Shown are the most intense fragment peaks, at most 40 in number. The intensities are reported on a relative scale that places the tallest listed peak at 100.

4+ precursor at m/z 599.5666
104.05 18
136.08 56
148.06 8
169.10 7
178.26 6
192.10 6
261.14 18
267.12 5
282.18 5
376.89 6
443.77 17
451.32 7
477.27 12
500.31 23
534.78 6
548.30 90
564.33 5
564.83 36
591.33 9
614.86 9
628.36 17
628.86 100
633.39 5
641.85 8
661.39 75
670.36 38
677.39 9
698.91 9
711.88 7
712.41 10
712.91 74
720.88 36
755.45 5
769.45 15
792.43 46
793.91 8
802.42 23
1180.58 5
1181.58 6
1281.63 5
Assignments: 451.32 y1 +K[TMTpro] | 477.27 y4++ +C[Carbamidomethyl]WR | 534.78 y5++ +D | 591.33 y6++ +L | 641.85 y7++ +T | 670.36 y8++ +G | 720.88 y9++ +T | 802.42 y10++ +Y | 548.30 b3 +[TMTpro]-GAD | 661.39 b4 +I | 792.43 b5 +M | 711.88 y9-H2O++ | 633.39 a4 | 104.05 M immonium | 136.08 Y immonium
Candidate: [TMTpro]-GADIMYTGTLDC[Carbamidomethyl]WRK[TMTpro] - 99%
Modified residues: a TMTpro tag on the N-terminus, carbamidomethylation on C12 and a TMTpro tag on K15
Molecular formula: C93[13C]14H169N23[15N]4O30S2
Mass error: +2.2 ppm
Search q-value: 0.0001
Source protein: ADP/ATP translocase 1 (Slc25a4, P48962)
Position in protein: 246-260
Protein's organism: Mus musculus

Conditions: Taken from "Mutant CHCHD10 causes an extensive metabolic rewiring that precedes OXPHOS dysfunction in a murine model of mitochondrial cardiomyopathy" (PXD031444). The origin of the sample is Mus musculus. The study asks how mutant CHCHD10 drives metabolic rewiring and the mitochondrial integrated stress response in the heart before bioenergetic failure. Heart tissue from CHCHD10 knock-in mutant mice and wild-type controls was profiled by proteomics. Experimental condition: material: heart. The digestion used trypsin. MS/MS on Orbitrap Fusion Lumos, fragmentation by HCD.